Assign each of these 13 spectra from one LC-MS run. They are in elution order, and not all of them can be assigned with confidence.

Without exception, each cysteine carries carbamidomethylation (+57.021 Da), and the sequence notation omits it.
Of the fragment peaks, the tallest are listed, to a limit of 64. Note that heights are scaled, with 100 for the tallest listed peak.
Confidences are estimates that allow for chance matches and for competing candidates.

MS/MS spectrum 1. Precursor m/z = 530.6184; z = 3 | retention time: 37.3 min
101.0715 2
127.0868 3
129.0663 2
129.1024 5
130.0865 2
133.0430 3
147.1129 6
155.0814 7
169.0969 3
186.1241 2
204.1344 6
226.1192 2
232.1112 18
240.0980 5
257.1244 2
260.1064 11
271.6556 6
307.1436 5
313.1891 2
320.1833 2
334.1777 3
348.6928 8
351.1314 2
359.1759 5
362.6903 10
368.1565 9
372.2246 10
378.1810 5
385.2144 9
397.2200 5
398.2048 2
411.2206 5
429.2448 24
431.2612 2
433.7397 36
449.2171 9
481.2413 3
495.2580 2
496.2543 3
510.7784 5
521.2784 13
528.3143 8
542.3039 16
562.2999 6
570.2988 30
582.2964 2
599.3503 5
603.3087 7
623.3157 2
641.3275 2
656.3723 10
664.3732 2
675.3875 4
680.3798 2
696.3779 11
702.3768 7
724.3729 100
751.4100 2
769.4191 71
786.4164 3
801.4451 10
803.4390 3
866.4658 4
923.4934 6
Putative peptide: unidentified
Observed mass: 1588.833 Da

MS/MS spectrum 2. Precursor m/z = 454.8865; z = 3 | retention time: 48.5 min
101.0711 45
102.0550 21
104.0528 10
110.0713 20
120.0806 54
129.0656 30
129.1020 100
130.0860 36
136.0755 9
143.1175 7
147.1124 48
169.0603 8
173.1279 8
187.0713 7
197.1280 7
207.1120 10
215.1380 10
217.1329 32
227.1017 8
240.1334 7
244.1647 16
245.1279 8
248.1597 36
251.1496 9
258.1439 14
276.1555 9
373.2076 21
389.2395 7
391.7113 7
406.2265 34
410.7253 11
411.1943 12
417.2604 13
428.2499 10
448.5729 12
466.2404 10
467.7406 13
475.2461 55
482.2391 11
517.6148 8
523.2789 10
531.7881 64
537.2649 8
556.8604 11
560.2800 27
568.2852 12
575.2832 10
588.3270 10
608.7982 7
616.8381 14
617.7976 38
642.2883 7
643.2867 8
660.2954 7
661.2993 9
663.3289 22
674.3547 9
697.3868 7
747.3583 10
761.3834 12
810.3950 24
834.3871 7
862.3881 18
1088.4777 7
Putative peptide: GADGVMRTMAPEK (confidence 95%)
Elemental formula: C55H95N17O19S2; Calculated monoisotopic mass: 1361.6432 Da; Explained intensity: 37%; Cleavages seen: 7 of 12; Observed mass: 1361.638 Da
Identified fragments:
101.0711 45 a2+
102.0550 21 imm. E
104.0528 10 imm. M
110.0713 20 none
120.0806 54 none
129.0656 30 b2+
129.1020 100 y1-H2O+
130.0860 36 y1-NH3+
136.0755 9 none
143.1175 7 none
147.1124 48 y1+
169.0603 8 none
173.1279 8 none
187.0713 7 none
197.1280 7 none
207.1120 10 none
215.1380 10 none
217.1329 32 none
227.1017 8 none
240.1334 7 none
244.1647 16 none
245.1279 8 none
248.1597 36 none
251.1496 9 none
258.1439 14 y2-H2O+
276.1555 9 y2+
373.2076 21 y3+
389.2395 7 none
391.7113 7 none
406.2265 34 none
410.7253 11 none
411.1943 12 none
417.2604 13 none
428.2499 10 none
448.5729 12 none
466.2404 10 none
467.7406 13 none
475.2461 55 none
482.2391 11 y8++
517.6148 8 none
523.2789 10 none
531.7881 64 none
537.2649 8 none
556.8604 11 none
560.2800 27 y10++
568.2852 12 none
575.2832 10 y5+
588.3270 10 none
608.7982 7 y11-H2O++
616.8381 14 none
617.7976 38 y11++
642.2883 7 none
643.2867 8 none
660.2954 7 none
661.2993 9 none
663.3289 22 none
674.3547 9 none
697.3868 7 none
747.3583 10 none
761.3834 12 none
810.3950 24 none
834.3871 7 none
862.3881 18 none
1088.4777 7 none

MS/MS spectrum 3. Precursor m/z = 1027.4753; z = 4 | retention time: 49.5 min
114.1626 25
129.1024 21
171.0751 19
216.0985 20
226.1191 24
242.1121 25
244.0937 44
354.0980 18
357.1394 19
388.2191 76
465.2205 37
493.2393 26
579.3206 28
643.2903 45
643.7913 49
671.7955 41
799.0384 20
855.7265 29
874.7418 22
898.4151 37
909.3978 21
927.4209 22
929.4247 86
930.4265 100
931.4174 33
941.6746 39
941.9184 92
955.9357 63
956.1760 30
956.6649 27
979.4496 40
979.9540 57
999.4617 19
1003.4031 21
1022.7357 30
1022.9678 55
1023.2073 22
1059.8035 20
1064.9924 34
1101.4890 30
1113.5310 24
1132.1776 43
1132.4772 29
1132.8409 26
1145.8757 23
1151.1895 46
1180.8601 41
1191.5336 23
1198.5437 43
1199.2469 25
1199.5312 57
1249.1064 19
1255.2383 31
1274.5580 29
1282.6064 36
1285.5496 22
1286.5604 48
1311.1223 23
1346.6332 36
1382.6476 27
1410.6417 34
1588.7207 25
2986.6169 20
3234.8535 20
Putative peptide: no peptide assigned
Observed mass: 4105.872 Da

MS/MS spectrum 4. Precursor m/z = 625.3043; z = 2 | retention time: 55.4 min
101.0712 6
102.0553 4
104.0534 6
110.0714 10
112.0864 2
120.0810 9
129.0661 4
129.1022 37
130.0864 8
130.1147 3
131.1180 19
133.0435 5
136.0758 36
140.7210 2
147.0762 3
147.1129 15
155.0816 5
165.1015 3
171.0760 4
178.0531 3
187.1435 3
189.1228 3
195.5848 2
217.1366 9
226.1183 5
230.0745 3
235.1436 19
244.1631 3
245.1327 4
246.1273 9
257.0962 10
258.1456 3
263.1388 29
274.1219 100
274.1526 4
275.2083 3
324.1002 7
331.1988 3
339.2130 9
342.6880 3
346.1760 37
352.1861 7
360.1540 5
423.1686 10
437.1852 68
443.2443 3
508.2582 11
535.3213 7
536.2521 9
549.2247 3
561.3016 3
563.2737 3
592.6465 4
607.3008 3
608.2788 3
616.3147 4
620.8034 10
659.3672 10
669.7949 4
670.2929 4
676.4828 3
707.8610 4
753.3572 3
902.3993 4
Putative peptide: no peptide assigned
Observed mass: 1248.594 Da

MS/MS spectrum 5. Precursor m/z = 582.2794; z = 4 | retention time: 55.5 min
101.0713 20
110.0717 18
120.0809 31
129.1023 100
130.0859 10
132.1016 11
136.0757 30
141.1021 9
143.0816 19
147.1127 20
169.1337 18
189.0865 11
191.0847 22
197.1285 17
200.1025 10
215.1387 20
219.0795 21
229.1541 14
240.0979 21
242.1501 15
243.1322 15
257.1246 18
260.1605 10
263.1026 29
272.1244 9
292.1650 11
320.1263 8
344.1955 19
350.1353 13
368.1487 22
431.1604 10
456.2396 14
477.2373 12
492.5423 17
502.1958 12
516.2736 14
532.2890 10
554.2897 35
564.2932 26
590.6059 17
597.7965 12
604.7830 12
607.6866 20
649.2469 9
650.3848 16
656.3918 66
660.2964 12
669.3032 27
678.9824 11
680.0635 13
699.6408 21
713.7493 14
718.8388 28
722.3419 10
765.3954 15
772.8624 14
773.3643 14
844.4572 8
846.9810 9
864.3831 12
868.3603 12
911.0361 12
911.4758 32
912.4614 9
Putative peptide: YKPVCNQVECHPYFNRSK (confidence 90%)
Elemental formula: C102H152N30O29S2; Calculated monoisotopic mass: 2325.0783 Da; Explained intensity: 32%; Cleavages seen: 6 of 17; Observed mass: 2325.088 Da
Identified fragments:
101.0713 20 imm. Q
110.0717 18 imm. H
120.0809 31 imm. F
129.1023 100 y1-H2O+
130.0859 10 y1-NH3+
132.1016 11 none
136.0757 30 imm. Y
141.1021 9 none
143.0816 19 none
147.1127 20 y1+
169.1337 18 none
189.0865 11 none
191.0847 22 none
197.1285 17 none
200.1025 10 none
215.1387 20 none
219.0795 21 none
229.1541 14 none
240.0979 21 none
242.1501 15 none
243.1322 15 none
257.1246 18 none
260.1605 10 none
263.1026 29 none
272.1244 9 none
292.1650 11 b2+
320.1263 8 none
344.1955 19 none
350.1353 13 none
368.1487 22 none
431.1604 10 none
456.2396 14 y7++
477.2373 12 none
492.5423 17 none
502.1958 12 none
516.2736 14 none
532.2890 10 none
554.2897 35 none
564.2932 26 none
590.6059 17 none
597.7965 12 none
604.7830 12 y9++
607.6866 20 none
649.2469 9 none
650.3848 16 none
656.3918 66 none
660.2964 12 y10-H2O++
669.3032 27 y10++
678.9824 11 y16+++
680.0635 13 none
699.6408 21 none
713.7493 14 none
718.8388 28 y11++
722.3419 10 none
765.3954 15 none
772.8624 14 none
773.3643 14 none
844.4572 8 none
846.9810 9 none
864.3831 12 none
868.3603 12 none
911.0361 12 none
911.4758 32 y7+
912.4614 9 none

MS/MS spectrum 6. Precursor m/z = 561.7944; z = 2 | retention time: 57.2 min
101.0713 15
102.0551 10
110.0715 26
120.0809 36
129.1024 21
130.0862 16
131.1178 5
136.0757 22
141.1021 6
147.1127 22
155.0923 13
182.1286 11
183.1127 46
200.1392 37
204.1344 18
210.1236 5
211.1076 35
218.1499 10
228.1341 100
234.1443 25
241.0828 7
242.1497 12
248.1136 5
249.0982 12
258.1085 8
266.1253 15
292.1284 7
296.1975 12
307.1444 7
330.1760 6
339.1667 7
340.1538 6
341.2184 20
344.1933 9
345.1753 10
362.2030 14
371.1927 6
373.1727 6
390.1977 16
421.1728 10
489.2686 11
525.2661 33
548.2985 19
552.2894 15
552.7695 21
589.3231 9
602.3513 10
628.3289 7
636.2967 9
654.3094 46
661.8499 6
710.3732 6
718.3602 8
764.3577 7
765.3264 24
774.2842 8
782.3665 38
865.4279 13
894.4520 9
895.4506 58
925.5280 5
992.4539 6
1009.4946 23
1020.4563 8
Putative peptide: NLISDSM(ox)KAK (confidence 65%)
Observed mass: 1121.574 Da
Identified fragments:
101.0713 15 none
102.0551 10 none
110.0715 26 none
120.0809 36 none
129.1024 21 y1-H2O+
130.0862 16 y1-NH3+
131.1178 5 none
136.0757 22 none
141.1021 6 none
147.1127 22 y1+
155.0923 13 none
182.1286 11 none
183.1127 46 none
200.1392 37 a2+
204.1344 18 none
210.1236 5 b2-H2O+
211.1076 35 b2-NH3+
218.1499 10 y2+
228.1341 100 b2+
234.1443 25 none
241.0828 7 none
242.1497 12 none
248.1136 5 none
249.0982 12 none
258.1085 8 none
266.1253 15 none
292.1284 7 none
296.1975 12 none
307.1444 7 none
330.1760 6 none
339.1667 7 y6-H2O++
340.1538 6 none
341.2184 20 b3+
344.1933 9 none
345.1753 10 none
362.2030 14 none
371.1927 6 none
373.1727 6 none
390.1977 16 none
421.1728 10 none
489.2686 11 none
525.2661 33 b5-H2O+
548.2985 19 none
552.2894 15 none
552.7695 21 none
589.3231 9 none
602.3513 10 none
628.3289 7 none
636.2967 9 none
654.3094 46 none
661.8499 6 none
710.3732 6 none
718.3602 8 none
764.3577 7 y7-H2O+
765.3264 24 none
774.2842 8 none
782.3665 38 y7+
865.4279 13 none
894.4520 9 none
895.4506 58 y8+
925.5280 5 none
992.4539 6 none
1009.4946 23 none
1020.4563 8 none

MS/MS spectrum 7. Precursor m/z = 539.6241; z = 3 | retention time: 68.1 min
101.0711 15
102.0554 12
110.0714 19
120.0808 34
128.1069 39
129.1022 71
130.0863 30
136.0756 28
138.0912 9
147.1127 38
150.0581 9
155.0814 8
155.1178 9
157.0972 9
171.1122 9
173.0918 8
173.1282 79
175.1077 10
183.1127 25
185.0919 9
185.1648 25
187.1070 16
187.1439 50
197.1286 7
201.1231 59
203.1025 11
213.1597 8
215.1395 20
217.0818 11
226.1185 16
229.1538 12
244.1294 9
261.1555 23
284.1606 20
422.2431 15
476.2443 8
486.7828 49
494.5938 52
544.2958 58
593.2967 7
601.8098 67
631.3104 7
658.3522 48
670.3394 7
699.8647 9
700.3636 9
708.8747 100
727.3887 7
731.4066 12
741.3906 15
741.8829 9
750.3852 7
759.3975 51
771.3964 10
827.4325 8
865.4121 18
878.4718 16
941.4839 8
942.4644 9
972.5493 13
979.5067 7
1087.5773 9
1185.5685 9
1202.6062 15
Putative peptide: no confident match
Observed mass: 1615.850 Da

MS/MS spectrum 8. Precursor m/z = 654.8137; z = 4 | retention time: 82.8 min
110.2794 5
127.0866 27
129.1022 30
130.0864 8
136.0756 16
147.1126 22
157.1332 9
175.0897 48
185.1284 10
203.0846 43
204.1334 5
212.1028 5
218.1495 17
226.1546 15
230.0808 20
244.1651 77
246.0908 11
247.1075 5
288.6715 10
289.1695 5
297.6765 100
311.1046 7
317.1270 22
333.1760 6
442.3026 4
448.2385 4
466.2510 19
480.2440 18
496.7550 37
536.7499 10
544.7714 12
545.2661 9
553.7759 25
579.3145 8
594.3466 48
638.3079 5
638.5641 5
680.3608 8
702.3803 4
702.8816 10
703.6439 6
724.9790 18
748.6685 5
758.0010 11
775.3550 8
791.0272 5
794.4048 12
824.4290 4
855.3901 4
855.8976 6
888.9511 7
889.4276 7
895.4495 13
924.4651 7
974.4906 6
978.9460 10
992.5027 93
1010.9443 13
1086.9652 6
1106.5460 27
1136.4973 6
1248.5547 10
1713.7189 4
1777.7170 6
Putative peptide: none found
Observed mass: 2615.226 Da

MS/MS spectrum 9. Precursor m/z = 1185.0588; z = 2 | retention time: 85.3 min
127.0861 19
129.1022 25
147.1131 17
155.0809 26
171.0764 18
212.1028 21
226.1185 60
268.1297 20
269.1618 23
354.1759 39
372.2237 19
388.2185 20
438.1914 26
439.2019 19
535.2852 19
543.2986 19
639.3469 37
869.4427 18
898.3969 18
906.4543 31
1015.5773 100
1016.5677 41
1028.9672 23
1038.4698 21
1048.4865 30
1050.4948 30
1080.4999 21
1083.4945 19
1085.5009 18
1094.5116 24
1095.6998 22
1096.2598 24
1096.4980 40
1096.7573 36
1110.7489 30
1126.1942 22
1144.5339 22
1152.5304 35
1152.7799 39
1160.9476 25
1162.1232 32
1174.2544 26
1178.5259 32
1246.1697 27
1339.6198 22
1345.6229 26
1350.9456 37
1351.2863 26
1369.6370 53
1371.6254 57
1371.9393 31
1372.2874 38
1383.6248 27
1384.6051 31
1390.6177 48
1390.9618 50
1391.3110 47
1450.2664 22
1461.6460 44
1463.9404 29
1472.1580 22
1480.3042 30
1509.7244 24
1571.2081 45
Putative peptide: no peptide assigned
Observed mass: 2368.103 Da

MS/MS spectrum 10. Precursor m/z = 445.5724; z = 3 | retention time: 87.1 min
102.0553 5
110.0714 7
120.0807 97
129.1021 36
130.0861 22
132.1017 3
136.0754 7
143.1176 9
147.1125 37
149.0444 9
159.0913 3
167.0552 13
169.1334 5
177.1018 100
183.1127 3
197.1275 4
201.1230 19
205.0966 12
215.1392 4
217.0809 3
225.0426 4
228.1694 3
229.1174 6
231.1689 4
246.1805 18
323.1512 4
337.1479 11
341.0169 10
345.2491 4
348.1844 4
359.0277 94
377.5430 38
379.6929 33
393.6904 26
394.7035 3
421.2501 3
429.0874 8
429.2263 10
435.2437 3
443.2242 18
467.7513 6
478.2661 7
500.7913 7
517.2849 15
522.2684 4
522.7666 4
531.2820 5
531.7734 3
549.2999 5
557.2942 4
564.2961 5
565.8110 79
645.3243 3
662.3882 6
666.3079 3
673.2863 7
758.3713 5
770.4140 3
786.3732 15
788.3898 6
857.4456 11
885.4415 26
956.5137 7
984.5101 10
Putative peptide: GFPVRCCIVVK (confidence 95%)
Elemental formula: C59H99N17O14S2; Calculated monoisotopic mass: 1333.6999 Da; Explained intensity: 53%; Cleavages seen: 6 of 10; Observed mass: 1333.695 Da
Identified fragments:
102.0553 5 none
110.0714 7 none
120.0807 97 imm. F
129.1021 36 y1-H2O+
130.0861 22 y1-NH3+
132.1017 3 none
136.0754 7 none
143.1176 9 none
147.1125 37 y1+
149.0444 9 none
159.0913 3 none
167.0552 13 none
169.1334 5 int. PV-CO
177.1018 100 a2+
183.1127 3 none
197.1275 4 int. PV
201.1230 19 none
205.0966 12 b2+
215.1392 4 none
217.0809 3 none
225.0426 4 none
228.1694 3 y2-H2O+
229.1174 6 none
231.1689 4 none
246.1805 18 y2+
323.1512 4 none
337.1479 11 none
341.0169 10 none
345.2491 4 y3+
348.1844 4 none
359.0277 94 none
377.5430 38 y9+++
379.6929 33 none
393.6904 26 none
394.7035 3 none
421.2501 3 none
429.0874 8 none
429.2263 10 none
435.2437 3 none
443.2242 18 none
467.7513 6 y7++
478.2661 7 none
500.7913 7 none
517.2849 15 y8++
522.2684 4 none
522.7666 4 none
531.2820 5 none
531.7734 3 none
549.2999 5 none
557.2942 4 y9-NH3++
564.2961 5 none
565.8110 79 y9++
645.3243 3 none
662.3882 6 none
666.3079 3 none
673.2863 7 int. PVRCC
758.3713 5 none
770.4140 3 none
786.3732 15 int. PVRCCI
788.3898 6 none
857.4456 11 none
885.4415 26 none
956.5137 7 none
984.5101 10 none

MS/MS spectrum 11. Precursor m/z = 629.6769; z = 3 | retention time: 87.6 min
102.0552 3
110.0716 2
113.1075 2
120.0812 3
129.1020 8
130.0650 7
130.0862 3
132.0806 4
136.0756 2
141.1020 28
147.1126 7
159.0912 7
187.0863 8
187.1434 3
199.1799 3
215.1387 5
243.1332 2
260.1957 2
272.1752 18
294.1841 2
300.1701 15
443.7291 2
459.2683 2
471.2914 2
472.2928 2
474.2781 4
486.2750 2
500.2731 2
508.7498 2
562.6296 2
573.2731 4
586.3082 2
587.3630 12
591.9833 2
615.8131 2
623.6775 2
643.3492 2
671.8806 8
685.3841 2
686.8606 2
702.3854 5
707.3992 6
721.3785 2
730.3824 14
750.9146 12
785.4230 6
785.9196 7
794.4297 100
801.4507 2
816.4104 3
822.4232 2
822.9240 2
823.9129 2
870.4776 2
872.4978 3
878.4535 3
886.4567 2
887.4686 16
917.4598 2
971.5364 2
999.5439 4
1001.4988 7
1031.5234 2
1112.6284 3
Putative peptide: unknown
Observed mass: 1886.009 Da

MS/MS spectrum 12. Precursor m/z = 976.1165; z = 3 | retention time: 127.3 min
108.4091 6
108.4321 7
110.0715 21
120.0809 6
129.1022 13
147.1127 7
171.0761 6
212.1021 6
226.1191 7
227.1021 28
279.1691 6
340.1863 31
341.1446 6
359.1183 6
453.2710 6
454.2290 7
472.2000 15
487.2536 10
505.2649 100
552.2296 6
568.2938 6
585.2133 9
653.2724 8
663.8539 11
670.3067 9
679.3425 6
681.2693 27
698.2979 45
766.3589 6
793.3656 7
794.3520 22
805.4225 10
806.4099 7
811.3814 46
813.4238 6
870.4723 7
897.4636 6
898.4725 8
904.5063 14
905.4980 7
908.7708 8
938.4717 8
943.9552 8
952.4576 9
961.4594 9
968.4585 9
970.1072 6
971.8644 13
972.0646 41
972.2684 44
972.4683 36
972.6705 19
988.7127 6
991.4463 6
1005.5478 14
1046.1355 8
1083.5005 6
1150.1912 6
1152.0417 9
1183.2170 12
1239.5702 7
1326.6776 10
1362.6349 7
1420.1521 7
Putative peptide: unknown
Observed mass: 2925.328 Da

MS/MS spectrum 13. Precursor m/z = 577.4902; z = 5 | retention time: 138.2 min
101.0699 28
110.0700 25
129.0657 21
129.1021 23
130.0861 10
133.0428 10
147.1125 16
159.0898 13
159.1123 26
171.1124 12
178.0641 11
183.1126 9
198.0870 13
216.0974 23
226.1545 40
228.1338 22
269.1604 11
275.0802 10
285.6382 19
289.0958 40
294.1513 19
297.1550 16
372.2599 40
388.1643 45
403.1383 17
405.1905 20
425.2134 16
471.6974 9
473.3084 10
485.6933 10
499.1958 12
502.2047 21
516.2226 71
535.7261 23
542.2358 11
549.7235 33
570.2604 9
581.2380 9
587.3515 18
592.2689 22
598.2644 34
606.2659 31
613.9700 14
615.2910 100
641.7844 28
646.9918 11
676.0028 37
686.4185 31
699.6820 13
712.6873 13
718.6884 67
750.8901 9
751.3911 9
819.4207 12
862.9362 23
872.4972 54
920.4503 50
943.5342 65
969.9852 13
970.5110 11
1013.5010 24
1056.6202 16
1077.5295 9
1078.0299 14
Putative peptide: unassigned
Observed mass: 2882.415 Da

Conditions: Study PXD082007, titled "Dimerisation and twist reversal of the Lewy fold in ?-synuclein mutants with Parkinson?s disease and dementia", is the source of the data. organism=Homo sapiens. The sample: material: brain; extract: sarkosyl-insoluble fraction; method: label-free LC-MS/MS, Q Exactive Plus. Proteins were cut into peptides with trypsin. Fragmentation was carried out by HCD.